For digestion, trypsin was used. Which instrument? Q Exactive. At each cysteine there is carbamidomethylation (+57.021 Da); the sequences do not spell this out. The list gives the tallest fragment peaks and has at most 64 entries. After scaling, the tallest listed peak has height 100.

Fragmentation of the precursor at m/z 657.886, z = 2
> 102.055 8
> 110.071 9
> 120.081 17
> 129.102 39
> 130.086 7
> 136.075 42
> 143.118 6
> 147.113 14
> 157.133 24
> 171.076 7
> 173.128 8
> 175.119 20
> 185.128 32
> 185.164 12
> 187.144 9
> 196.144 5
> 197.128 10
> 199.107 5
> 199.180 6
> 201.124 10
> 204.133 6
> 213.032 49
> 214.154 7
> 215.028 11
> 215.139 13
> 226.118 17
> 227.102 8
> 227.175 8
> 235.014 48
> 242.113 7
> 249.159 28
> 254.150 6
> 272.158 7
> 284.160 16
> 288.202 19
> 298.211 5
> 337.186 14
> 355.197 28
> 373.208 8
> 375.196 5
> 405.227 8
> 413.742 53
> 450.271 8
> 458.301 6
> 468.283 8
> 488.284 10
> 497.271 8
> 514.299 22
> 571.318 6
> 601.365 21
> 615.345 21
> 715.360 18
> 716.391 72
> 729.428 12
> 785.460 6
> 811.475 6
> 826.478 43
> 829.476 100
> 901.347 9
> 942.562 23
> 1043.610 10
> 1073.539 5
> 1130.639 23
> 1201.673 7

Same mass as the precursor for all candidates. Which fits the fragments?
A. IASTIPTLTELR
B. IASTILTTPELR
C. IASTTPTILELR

B, i.e. IASTILTTPELR.

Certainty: 0.99
Fragment assignments: 829.48 (y_7), 716.39 (y_6), 185.13 (b_2), 355.20 (b_4-H2O), 157.13 (a_2), 1130.64 (y_10), 942.56 (y_8), 514.30 (y_4), 615.35 (y_5), 175.12 (y_1), 288.20 (y_2), 215.14 (int. TI), 197.13 (int. TI-H2O), 1043.61 (y_9), 187.14 (int. TI-CO), 497.27 (y_4-NH3), 373.21 (b_4), 227.10 (int. PE), 227.18 (int. IL), 468.28 (b_5-H2O), 102.06 (immonium E), 1201.67 (y_11), 272.16 (b_3), 199.18 (int. IL-CO), 254.15 (b_3-H2O), 199.11 (int. TP)